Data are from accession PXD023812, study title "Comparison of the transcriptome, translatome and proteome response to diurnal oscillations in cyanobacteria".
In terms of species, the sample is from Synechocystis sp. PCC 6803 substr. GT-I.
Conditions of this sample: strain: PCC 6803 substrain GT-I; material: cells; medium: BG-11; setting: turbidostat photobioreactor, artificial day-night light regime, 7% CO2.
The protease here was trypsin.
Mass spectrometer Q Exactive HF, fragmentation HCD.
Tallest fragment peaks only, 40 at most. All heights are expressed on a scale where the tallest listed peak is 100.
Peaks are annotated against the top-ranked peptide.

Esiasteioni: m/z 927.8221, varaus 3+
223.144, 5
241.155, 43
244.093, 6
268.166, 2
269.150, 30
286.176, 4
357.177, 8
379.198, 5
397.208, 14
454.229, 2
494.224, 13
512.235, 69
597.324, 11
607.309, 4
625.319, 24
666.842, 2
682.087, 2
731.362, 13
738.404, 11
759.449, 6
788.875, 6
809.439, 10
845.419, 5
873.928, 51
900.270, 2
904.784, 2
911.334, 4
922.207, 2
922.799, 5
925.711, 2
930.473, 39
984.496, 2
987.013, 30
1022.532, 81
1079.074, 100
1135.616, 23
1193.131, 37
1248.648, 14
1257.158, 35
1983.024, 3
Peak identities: 759.449 -> y6 | 666.842 -> y11(2+) | 731.362 -> y12(2+) | 788.875 -> y13(2+) | 845.419 -> y14(2+) | 873.928 -> y15(2+) | 930.473 -> y16(2+) | 987.013 -> y17(2+) | 1022.532 -> y18(2+) | 1079.074 -> y19(2+) | 1135.616 -> y20(2+) | 1193.131 -> y21(2+) | 1257.158 -> y22(2+) | 269.150 -> b2 | 397.208 -> b3 | 512.235 -> b4 | 625.319 -> b5 | 738.404 -> b6 | 809.439 -> b7 | 1248.648 -> y22-NH3(2+) | 379.198 -> b3-H2O | 494.224 -> b4-H2O | 607.309 -> b5-H2O | 241.155 -> a2 | 597.324 -> a5 | 244.093 -> internal-QD | 357.177 -> internal-LQD
Peptide: [Delta:H(2)C(2)]-ELQDIIAILGLDELSEEDRLTVDR, probability 90%
Mods: an acetaldehyde adduct on the N-terminus; Calculated mass: 2780.4444 Da; Precursor mass error: +0.0 ppm; Bond coverage: 13 of 23; From protein: ATP synthase subunit beta (atpD, P26527); Protein positions: 390-413; Species: Synechocystis sp.; Measured neutral mass: 2780.444 Da; Stretches of unproven order: E1-L2, L14-D18, R19-R24